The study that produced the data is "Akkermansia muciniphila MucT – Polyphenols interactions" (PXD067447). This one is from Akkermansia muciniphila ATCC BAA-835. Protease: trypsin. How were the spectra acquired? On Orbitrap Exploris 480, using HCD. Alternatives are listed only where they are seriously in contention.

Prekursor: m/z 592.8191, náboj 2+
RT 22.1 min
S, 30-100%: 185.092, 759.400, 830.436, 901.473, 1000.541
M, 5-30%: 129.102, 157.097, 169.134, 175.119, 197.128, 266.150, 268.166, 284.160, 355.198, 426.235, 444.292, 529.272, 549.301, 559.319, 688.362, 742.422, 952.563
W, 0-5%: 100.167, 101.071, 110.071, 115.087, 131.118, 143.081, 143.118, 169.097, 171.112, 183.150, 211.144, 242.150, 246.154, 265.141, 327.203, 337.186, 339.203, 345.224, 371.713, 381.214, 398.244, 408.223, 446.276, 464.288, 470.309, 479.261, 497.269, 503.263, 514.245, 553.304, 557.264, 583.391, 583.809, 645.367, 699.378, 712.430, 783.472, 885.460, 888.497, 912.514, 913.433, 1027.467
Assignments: 175.119 y(1) +R | 246.154 y(2) +A | 345.224 y(3) +V | 444.292 y(4) +V | 559.319 y(5) +D | 688.362 y(6) +E | 759.400 y(7) +A | 830.436 y(8) +A | 901.473 y(9) +A | 1000.541 y(10) +V | 549.301 y(11)^2 +P | 185.092 b(2) +SP | 284.160 b(3) +V | 355.198 b(4) +A | 426.235 b(5) +A | 497.269 b(6) +A | 266.150 b(3)-H2O | 337.186 b(4)-H2O | 408.223 b(5)-H2O | 479.261 b(6)-H2O | 157.097 a(2) | 327.203 a(4) | 583.809 precursor-H2O^2 | 115.087 int. AA-CO | 143.081 int. AA | 143.118 int. VA-CO | 169.134 int. PV-CO | 171.112 int. VA | 197.128 int. PV | 242.150 int. VAA | 268.166 int. PVA | 339.203 int. PVAA
Candidate: SPVAAAEDVVAR
Assignment confidence: 99%
Modifications: none | Precursor error: +3.3 ppm | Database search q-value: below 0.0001 | Source protein: Alpha-N-acetylglucosaminidase (Amuc_1220, B2URG0) | Location: 28-39 | Order not fixed by the main ion series: none